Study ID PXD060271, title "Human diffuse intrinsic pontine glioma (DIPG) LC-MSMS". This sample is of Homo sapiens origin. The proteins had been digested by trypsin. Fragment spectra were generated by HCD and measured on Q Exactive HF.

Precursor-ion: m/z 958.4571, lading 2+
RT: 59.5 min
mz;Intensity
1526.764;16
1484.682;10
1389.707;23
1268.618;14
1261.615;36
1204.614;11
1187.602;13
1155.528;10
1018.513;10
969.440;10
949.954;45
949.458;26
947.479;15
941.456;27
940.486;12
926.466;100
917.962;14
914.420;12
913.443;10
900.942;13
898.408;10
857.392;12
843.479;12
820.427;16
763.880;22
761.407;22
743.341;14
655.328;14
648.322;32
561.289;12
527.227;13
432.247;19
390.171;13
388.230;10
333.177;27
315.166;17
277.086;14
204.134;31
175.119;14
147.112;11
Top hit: M(+15.99)EIHKNEAWLSEVEGK
Chance of being right: 0.90
Elemental formula: C83H130N22O28S
Theoretical neutral mass: 1914.9146 Da
Precursor mass error: -7.8 ppm
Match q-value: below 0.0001
Protein: Formin-binding protein 1-like (FNBP1L, Q5T0N5)
Location: 463-478
Organism: Homo sapiens
Observed mass: 1914.900 Da
Residues whose order the peaks leave open: M1-E2, N6-E7
Marked peaks:
y1	147.11
y2	204.13
b2	277.09
y3-H2O	315.17
y3	333.18
b3	390.17
y4	432.25
b4	527.23
y5	561.29
y6	648.32
b5	655.33
y7	761.41
y13++	763.88
y14++	820.43
b7	898.41
parent-CH4SO++	926.47
a8	941.46
y8	947.48
parent-H2O++	949.46
parent-NH3++	949.95
b8	969.44
y9	1018.51
b9	1155.53
b10-CH4SO	1204.61
y11	1261.62
b10	1268.62
y12	1389.71
b12	1484.68
y13	1526.76